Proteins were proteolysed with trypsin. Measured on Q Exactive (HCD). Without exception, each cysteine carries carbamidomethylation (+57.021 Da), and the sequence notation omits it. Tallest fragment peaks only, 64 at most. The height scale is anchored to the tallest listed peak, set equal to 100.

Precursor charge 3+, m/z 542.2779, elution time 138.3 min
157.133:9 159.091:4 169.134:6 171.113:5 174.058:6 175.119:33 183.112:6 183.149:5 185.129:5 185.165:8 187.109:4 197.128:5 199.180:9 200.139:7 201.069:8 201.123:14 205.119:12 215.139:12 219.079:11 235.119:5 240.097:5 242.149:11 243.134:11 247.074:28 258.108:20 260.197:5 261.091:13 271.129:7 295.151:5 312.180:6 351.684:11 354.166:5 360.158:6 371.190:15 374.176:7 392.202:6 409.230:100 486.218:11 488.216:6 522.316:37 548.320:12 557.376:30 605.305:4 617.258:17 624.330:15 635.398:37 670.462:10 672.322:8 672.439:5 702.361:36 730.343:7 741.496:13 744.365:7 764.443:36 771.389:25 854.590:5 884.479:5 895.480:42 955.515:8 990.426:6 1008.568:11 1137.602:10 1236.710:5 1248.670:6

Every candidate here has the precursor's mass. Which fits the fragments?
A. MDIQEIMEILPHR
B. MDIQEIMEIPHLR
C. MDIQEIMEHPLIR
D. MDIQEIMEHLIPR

The answer is MDIQEIMEILPHR, option A.

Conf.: 0.99
Fragment annotation: 175.119 (y1), 205.119 (y3 2+), 215.139 (internal-EI-CO), 219.079 (a2), 235.119 (internal-PH), 240.097 (internal-QE-H2O), 242.149 (internal-IQ), 243.134 (internal-EI), 247.074 (b2), 258.108 (internal-QE), 261.091 (internal-ME), 295.151 (y2-NH3), 312.180 (y2), 360.158 (b3), 371.190 (internal-IQE), 374.176 (internal-EIM), 392.202 (y3-NH3), 409.230 (y3), 486.218 (internal-DIQE), 488.216 (b4), 522.316 (y4), 617.258 (b5), 624.330 (y10-H2O 2+), 635.398 (y5), 730.343 (b6), 764.443 (y6), 895.480 (y7), 990.426 (b8), 1008.568 (y8), 1137.602 (y9)